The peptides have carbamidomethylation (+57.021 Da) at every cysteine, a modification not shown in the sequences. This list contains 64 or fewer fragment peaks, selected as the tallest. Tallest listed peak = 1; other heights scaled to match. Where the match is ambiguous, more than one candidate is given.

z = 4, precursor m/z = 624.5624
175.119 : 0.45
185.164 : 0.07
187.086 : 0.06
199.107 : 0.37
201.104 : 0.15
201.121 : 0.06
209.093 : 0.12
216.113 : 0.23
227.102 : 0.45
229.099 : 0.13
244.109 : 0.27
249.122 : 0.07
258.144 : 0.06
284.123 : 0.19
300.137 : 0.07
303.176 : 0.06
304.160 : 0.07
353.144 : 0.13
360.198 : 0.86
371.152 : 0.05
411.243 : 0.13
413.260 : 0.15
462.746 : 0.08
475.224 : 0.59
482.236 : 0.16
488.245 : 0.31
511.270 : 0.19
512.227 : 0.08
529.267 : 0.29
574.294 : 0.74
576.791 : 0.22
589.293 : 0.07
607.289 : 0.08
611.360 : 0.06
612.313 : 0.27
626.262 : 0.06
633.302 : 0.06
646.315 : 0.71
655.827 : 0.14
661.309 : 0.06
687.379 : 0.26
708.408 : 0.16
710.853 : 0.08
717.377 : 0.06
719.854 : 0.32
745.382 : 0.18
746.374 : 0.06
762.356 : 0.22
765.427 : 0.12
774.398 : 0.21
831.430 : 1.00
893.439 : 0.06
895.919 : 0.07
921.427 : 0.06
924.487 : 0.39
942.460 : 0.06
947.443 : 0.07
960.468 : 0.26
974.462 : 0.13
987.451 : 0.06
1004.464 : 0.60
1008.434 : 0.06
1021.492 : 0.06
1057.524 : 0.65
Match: RKQPPTSEPMASQPEGSLVDGQR (prob. 99%)
Modifications: none | Chemical formula: C103H171N33O37S | Calculated monoisotopic mass: 2494.2234 Da | Explained intensity: 68% | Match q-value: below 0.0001 | From protein: Spectrin beta chain (Sptbn2, Q68FG2) | Position in protein: 2095-2117 | Organism: Mus musculus | Observed mass: 2494.220 Da | Order taken from the database: R1-Q3, P4-T6, S7-E8
What each peak is: 831.430 y8; 360.198 y3; 574.294 y5; 1057.524 y10; 475.224 y4; 227.102 internal EP; 175.119 y1; 924.487 b8; 199.107 internal PT; 719.854 b13++; 529.267 y10++; 612.313 b11++; 960.468 y9; 687.379 y6; 576.791 b10++; 774.398 y7; 284.123 internal PEG; 511.270 b9++; 708.408 b6; 413.260 b3; 201.104 internal PM-CO; 655.827 b12++; 229.099 internal PM; 209.093 internal EP-H2O; 462.746 b8++; 710.853 b13-H2O++; 300.137 internal PMA; 895.919 b17-H2O++; 258.144 internal GSL; 942.460 y9-H2O; 201.121 internal SL; 303.176 y2; 371.152 internal PEGS

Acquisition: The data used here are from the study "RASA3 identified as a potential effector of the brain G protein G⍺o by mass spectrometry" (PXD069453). Derived from Mus musculus. Proteins were proteolysed with trypsin. Fragment spectra were generated by HCD and measured on Q Exactive Plus.